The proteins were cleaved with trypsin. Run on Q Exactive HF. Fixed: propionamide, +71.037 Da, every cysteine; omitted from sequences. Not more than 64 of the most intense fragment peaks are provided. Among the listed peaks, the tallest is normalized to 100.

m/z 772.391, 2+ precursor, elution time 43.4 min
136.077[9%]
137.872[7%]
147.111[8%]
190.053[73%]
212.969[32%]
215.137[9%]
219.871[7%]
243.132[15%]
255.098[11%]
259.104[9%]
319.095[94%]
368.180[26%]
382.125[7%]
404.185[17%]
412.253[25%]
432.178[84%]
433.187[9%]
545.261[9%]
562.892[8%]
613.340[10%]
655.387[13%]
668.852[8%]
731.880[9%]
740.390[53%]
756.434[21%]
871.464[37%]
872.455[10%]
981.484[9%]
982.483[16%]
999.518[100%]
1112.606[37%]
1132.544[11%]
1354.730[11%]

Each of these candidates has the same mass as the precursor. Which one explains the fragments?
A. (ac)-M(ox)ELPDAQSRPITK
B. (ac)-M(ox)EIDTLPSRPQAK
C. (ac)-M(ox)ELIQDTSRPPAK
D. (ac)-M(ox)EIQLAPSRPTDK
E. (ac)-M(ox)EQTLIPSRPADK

(C)
Matched b and y fragment ions: 7 for A, 7 for B, 13 for C, 8 for D and 5 for E.

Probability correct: 99%
Peaks accounted for: [(147.111, "y1"), (412.253, "y4"), (655.387, "y6"), (756.434, "y7"), (871.464, "y8"), (999.518, "y9"), (1112.606, "y10"), (613.340, "y11^2"), (1354.730, "y12"), (190.053, "b1"), (319.095, "b2"), (432.178, "b3"), (545.261, "b4"), (982.483, "y9-NH3"), (255.098, "b2-CH4SO"), (368.180, "b3-CH4SO"), (404.185, "a3"), (740.390, "parent-CH4SO^2"), (215.137, "internal-EL-CO"), (243.132, "internal-EL")]